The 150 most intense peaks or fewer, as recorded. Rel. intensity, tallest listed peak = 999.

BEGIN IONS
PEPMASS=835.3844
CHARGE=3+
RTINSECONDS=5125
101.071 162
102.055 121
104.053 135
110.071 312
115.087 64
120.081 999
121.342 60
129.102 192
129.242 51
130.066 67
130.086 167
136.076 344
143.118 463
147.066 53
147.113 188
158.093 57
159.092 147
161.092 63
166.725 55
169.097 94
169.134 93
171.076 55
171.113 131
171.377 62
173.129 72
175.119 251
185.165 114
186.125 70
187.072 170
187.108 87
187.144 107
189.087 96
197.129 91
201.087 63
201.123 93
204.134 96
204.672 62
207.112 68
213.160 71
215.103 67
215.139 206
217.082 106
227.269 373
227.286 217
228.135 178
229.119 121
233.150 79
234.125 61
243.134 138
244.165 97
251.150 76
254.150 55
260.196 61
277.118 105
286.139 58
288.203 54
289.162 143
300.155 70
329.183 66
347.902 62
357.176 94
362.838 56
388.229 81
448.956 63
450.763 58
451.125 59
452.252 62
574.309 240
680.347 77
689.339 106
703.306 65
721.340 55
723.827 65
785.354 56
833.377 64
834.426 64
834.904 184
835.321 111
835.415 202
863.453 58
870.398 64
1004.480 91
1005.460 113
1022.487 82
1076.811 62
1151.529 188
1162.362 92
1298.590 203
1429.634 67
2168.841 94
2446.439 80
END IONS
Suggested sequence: AVGEFGIDTANMFEFWDWVGGR
Reliability: 99%
Modified residues: none
Formula: C116H158N28O33S
Mass error: +1.9 ppm
Matched intensity: 37%
Cleavages seen: 12 of 21
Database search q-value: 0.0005
Neutral mass: 2503.131 Da
Residues whose order the peaks leave open: A1-V2, F5-N11, F15-W16
Identified fragments: 175.12 [y1] | 289.16 [y3] | 388.23 [y4] | 574.31 [y5] | 689.34 [y6] | 1022.49 [y8] | 1151.53 [y9] | 1298.59 [y10] | 1429.63 [y11] | 171.11 [b2] | 228.14 [b3] | 357.18 [b4] | 158.09 [y1-NH3] | 1004.48 [y8-H2O] | 1005.46 [y8-NH3] | 143.12 [a2] | 329.18 [a4] | 286.14 [int. VGE] | 102.06 [Imm-E] | 104.05 [Imm-M] | 120.08 [Imm-F] | 159.09 [Imm-W]

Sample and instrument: Proteins were cut into peptides with trypsin. Ions fragmented via HCD.